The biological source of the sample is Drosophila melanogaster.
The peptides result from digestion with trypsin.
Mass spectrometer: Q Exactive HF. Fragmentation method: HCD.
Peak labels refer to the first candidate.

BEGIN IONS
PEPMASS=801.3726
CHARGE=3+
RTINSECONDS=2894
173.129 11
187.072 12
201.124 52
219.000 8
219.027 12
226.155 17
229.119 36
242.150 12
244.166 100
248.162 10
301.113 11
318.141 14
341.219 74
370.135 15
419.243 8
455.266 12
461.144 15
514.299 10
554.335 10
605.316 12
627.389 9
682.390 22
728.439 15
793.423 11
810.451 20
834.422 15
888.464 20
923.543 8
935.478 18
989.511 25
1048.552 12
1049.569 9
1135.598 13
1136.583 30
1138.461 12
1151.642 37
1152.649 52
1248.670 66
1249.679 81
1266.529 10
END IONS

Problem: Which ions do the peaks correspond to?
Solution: 187.072 = b2, 226.155 = y2-18, 244.166 = y2, 301.113 = b3, 461.144 = b4, 514.299 = y5, 627.389 = y6, 728.439 = y7, 888.464 = y8, 989.511 = y9, 1136.583 = y10, 1138.461 = b10, 1266.529 = b11

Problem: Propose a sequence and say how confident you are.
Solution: DANC(+57.02)IQNHNAQFTC(+57.02)TINGVPK - 0.99